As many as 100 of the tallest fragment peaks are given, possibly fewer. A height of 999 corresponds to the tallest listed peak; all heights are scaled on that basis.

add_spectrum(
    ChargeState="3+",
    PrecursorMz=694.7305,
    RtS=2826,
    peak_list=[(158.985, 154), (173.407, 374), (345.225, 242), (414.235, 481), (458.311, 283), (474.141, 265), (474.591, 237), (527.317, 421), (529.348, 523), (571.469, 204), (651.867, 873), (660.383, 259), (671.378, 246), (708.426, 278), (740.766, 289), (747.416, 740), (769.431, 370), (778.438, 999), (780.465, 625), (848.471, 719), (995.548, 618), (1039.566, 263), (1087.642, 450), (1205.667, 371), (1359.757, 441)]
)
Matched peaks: y3 +LGR = 345.225; y4 +I = 458.311; y5 +A = 529.348; y6 +M = 660.383; y7 +S = 747.416; y8 +T = 848.471; y9 +F = 995.548; y11 +PL = 1205.667; y12(2+) +P = 651.867; y13 +G = 1359.757; y15(2+) +PV = 778.438; b6 = 527.317; b9 +PVG = 780.465; b12 +PPL = 1087.642; y13-H2O(2+) = 671.378; y15-H2O(2+) = 769.431
Proposed peptide: LAITGAPVGPPLFTSMAILGR (near certain, 99%)
Share of listed intensity explained: 76% | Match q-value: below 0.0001 | Measured neutral mass: 2081.170 Da | Stretches of unproven order: L1-A6, P7-V8, P11-L12, L19-R21

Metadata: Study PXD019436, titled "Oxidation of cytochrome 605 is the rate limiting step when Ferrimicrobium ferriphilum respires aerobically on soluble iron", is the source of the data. Species sampled: Ferrimicrobium acidiphilum DSM 19497. Protein cleavage by trypsin. Instrument used: Orbitrap Fusion. Fragmentation used: HCD.